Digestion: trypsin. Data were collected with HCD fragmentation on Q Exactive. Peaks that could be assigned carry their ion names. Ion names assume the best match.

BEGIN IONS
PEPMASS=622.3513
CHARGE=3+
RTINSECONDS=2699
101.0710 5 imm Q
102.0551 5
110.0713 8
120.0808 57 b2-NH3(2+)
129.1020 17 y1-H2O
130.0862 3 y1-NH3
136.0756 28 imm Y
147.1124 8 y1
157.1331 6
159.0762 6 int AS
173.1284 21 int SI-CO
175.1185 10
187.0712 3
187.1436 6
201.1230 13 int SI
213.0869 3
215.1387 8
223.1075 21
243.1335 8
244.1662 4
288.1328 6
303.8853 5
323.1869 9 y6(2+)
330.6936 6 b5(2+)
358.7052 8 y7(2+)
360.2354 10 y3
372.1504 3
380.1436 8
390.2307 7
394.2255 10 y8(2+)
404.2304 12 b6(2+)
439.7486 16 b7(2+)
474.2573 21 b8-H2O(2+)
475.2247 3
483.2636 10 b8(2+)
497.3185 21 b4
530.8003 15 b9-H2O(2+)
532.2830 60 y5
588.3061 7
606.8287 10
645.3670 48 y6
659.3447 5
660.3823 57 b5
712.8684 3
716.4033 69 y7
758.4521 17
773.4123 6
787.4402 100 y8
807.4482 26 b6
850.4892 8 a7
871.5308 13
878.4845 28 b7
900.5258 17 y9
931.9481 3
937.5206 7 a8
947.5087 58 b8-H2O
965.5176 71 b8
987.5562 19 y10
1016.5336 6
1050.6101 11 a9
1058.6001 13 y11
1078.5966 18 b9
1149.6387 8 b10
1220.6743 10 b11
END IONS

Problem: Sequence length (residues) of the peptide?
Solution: It contains 17 residues.

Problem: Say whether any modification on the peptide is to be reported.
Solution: No, none.

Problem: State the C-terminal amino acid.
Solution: K = lysine.

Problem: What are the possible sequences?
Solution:
* RVIQYFASIAAIGDRGK 99%

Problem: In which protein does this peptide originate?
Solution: Myosin-6 (MYH6, P13533), residues 190 to 206.